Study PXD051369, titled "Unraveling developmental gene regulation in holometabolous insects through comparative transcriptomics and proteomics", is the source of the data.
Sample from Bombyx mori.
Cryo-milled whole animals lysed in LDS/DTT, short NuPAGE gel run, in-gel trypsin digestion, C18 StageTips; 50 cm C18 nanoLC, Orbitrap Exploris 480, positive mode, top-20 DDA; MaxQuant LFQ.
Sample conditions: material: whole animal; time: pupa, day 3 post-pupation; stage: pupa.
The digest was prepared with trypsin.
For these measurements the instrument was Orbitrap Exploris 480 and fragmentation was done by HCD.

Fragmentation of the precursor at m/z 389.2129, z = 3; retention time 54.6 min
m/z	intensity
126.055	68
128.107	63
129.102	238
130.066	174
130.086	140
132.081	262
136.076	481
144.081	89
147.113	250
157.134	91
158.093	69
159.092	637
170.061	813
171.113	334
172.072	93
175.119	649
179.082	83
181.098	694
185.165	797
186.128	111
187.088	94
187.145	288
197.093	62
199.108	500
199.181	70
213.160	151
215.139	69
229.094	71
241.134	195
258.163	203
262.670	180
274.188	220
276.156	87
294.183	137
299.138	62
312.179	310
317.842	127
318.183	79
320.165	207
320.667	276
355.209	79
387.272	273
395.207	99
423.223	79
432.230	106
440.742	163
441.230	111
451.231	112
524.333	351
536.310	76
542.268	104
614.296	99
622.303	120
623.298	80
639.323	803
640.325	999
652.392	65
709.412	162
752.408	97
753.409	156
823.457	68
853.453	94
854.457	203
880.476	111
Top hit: WVGNGQHIVR
How sure: 99%
Bonds covered: 8 of 9
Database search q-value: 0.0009
Ions assigned:
175.119,y1 +R
274.188,y2 +V
387.272,y3 +I
524.333,y4 +H
262.670,y4++
652.392,y5 +Q
709.412,y6 +G
355.209,y6++
823.457,y7 +N
880.476,y8 +G
440.742,y8++
158.093,y1-NH3
318.183,y5-NH3++
432.230,y8-NH3++
258.163,a2
229.094,int(GNG)
159.092,immonium W